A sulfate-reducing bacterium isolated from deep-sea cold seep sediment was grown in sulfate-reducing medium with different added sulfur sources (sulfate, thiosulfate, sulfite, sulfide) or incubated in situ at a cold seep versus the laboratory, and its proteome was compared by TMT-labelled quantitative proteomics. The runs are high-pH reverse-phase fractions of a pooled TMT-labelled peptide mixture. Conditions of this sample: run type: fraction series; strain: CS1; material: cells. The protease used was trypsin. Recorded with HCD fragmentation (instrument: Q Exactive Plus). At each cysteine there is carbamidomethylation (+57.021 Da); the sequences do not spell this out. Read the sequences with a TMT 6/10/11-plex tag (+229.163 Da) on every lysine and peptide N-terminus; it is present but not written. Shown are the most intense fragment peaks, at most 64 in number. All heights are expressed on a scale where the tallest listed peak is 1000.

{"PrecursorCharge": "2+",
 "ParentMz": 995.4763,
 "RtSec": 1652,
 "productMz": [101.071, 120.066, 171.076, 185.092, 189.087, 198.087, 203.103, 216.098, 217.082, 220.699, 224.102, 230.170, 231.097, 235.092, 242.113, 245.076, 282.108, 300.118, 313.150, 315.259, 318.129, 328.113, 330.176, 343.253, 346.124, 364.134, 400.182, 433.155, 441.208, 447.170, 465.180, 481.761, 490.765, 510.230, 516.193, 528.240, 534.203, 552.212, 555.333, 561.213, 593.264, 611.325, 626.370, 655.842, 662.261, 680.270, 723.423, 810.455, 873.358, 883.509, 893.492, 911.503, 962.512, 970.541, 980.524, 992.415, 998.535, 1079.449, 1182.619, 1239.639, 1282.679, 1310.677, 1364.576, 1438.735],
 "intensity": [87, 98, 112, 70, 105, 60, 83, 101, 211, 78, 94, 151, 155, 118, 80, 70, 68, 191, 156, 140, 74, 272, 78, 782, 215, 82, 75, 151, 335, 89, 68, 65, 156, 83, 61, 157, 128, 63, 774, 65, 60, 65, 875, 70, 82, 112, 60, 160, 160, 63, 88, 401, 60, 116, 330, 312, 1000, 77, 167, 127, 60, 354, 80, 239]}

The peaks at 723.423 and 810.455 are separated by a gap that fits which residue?
Here the gap is 87.032, a match for serine (S) with its residue mass of 87.032.

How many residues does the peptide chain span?
It has 18 residues.

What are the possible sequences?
{"LPDAPSTSPSGAQSTEDT": "very strong"}

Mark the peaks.
- 101.07: imm. Q
- 120.07: y1
- 171.08: internal-ST-H2O
- 185.09: internal-PS
- 189.09: internal-ST
- 198.09: internal-QS-H2O
- 203.10: internal-TE-CO
- 216.10: internal-QS
- 217.08: y2-H2O
- 224.10: internal-PSG-H2O
- 230.17: intact tag
- 231.10: internal-TE
- 235.09: y2
- 242.11: internal-PSG
- 245.08: internal-ED
- 300.12: internal-STE-H2O
- 313.15: internal-PSGA
- 315.26: a1
- 318.13: internal-STE
- 343.25: b1
- 346.12: y3-H2O
- 364.13: y3
- 433.16: internal-STED
- 441.21: internal-PSGAQ
- 447.17: y4-H2O
- 465.18: y4
- 528.24: internal-PSGAQS
- 534.20: y5-H2O
- 552.21: y5
- 555.33: b3
- 626.37: b4
- 662.26: y6-H2O
- 680.27: y6
- 723.42: b5
- 810.46: b6
- 883.51: a7
- 893.49: b7-H2O
- 911.50: b7
- 970.54: a8
- 980.52: b8-H2O
- 992.42: y10
- 998.54: b8
- 1079.45: y11
- 1182.62: b10
- 1239.64: b11
- 1282.68: a12
- 1310.68: b12
- 1364.58: y14
- 1438.74: b13

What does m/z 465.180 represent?
The peak at m/z 465.180 is assigned to y4, which represents the last 4 residues (TEDT), charge 1+.

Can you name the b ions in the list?
b1, b3, b4, b5, b6, b7, b8, b10, b11, b12 and b13.